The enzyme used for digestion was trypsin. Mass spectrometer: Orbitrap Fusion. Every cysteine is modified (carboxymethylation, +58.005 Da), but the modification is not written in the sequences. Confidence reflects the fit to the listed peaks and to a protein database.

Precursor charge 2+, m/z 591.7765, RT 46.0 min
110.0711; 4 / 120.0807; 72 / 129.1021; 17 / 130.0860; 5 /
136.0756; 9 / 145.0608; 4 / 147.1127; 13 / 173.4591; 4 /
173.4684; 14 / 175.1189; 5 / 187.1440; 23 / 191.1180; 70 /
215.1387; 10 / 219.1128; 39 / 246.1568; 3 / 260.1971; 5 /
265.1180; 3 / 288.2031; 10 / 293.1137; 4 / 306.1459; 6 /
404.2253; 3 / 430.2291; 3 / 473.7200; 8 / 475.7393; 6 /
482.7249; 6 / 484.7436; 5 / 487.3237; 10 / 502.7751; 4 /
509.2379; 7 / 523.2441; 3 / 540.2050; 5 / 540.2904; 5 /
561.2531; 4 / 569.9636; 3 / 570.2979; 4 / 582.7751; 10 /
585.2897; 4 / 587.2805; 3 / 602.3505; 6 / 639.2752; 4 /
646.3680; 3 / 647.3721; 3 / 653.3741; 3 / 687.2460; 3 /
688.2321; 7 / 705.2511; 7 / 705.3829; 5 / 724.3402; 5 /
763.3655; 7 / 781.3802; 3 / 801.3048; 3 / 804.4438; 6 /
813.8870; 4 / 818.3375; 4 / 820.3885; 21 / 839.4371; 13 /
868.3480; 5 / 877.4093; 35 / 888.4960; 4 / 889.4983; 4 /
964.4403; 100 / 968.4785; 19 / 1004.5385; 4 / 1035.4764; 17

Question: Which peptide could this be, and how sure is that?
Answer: FASGGCDNLIK
Conf.: very high

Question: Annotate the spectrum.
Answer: 120.0807 imm F, 129.1021 y1-H2O, 130.0860 y1-NH3, 145.0608 internal SG, 147.1127 y1, 191.1180 a2, 219.1128 b2, 260.1971 y2, 306.1459 b3, 473.7200 y9-H2O++, 482.7249 y9++, 487.3237 y4, 509.2379 y10-H2O++, 582.7751 precursor-H2O++, 602.3505 y5, 763.3655 y6, 820.3885 y7, 877.4093 y8, 964.4403 y9, 1035.4764 y10
Probably co-isolated: TLEGELHDLR/2 at m/z 591.81, with 175.1189 y1, 215.1387 b2, 288.2031 y2, 540.2904 y4, 653.3741 y5, 839.4371 y7, 968.4785 y8